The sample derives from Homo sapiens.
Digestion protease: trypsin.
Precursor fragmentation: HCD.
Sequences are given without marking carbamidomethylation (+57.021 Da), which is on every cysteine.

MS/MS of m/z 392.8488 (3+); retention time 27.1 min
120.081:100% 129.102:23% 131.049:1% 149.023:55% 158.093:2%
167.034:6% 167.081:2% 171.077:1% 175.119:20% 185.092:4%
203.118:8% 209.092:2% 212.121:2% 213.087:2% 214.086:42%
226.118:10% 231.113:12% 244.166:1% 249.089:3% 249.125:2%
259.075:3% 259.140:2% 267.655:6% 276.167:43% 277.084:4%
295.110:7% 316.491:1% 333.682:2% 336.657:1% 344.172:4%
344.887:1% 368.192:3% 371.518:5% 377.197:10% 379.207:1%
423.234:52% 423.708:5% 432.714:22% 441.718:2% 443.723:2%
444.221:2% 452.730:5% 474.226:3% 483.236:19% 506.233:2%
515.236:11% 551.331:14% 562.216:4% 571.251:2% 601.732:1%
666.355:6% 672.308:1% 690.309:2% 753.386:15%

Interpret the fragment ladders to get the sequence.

Precursor at m/z 392.8488 and 3+, hence neutral mass 1175.525 Da.

Reading the y ions from the C-terminus, with water plus a proton (19.018) as the start:
y1 175.119: +156.101 = R
y2 276.167: +101.048 = T
y3 423.234: +147.067 = F
y4 551.331: +128.097 = K
y5 666.355: +115.024 = D
y6 753.386: +87.031 = S
Last y ion to whole peptide (MH+): 423.15 = a gap (residues unknown)

Combined: [423.15]SDKFTR. These steps give only the mass of each gap.

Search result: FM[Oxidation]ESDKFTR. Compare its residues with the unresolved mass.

423.15 Da is FM[Oxidation]E, whose residues add up to 423.146.
Peptide mass: 1175.528 Da (calculated).

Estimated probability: 99%
Peak assignments:
175.119	y1 +R
276.167	y2 +T
423.234	y3 +F
212.121	y3^2+
551.331	y4 +K
666.355	y5 +D
333.682	y5^2+
753.386	y6 +S
377.197	y6^2+
441.718	y7^2+ +E
515.236	y8^2+ +M[Oxidation]
295.110	b2 +FM[Oxidation]
158.093	y1-NH3
259.140	y2-NH3
203.118	y3-H2O^2+
267.655	y4-NH3^2+
368.192	y6-H2O^2+
432.714	y7-H2O^2+
483.236	y8-CH4SO^2+
506.233	y8-H2O^2+
231.113	b2-CH4SO
562.216	b5-CH4SO
690.309	b6-CH4SO
371.518	parent-CH4SO^3+
249.089	internal M[Oxidation]E-CO
259.075	internal M[Oxidation]E-H2O
277.084	internal M[Oxidation]E
120.081	immonium F